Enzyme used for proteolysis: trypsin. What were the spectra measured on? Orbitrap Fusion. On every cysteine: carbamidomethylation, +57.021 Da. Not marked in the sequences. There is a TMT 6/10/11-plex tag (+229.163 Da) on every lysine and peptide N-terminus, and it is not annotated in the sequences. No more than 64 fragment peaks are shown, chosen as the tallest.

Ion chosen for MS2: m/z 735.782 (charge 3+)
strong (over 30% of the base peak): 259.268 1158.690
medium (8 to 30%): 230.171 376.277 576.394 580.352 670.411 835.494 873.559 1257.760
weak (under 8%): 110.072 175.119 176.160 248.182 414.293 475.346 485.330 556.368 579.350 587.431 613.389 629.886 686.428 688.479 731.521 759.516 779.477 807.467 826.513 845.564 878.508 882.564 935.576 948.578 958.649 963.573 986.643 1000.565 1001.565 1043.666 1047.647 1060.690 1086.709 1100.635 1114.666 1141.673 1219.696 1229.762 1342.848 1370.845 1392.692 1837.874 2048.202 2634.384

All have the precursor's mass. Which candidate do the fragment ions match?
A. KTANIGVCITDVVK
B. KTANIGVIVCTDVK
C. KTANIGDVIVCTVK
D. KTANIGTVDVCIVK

The answer is C. Matched b and y fragment ions: 9 for A, 9 for B, 16 for C and 9 for D.

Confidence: near certain, 99%
What each peak is: 230.171 is cleaved tag | 376.277 is y1 | 475.346 is y2 | 576.394 is y3 | 587.431 is b1 | 688.479 is b2 | 731.521 is a3 | 759.516 is b3 | 835.494 is y5 | 845.564 is a4 | 873.559 is b4 | 948.578 is y6 | 958.649 is a5 | 986.643 is b5 | 1043.666 is b6 | 1047.647 is y7 | 1141.673 is b7-NH3 | 1158.690 is b7 | 1219.696 is y9 | 1229.762 is a8 | 1257.760 is b8 | 1342.848 is a9 | 1370.845 is b9